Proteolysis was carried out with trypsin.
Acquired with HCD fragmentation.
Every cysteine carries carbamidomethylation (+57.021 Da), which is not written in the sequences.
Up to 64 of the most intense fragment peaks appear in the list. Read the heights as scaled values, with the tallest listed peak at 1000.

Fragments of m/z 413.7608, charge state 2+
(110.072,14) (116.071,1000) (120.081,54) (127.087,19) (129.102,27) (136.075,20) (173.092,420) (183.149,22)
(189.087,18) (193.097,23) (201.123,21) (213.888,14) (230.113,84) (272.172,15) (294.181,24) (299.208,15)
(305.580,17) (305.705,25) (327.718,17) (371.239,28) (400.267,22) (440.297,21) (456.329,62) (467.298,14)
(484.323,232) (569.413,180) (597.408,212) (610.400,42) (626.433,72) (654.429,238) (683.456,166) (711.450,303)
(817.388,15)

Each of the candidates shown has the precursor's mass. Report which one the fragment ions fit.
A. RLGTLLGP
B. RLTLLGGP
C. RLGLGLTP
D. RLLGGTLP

B, sequence RLTLLGGP.

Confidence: 0.98
Annotated peaks:
116.07 → y1
173.09 → y2
230.11 → y3
299.21 → b5^2+
327.72 → b6^2+
371.24 → b3
456.33 → a4
467.30 → b4-NH3
484.32 → b4
569.41 → a5
597.41 → b5
626.43 → a6
654.43 → b6
683.46 → a7
711.45 → b7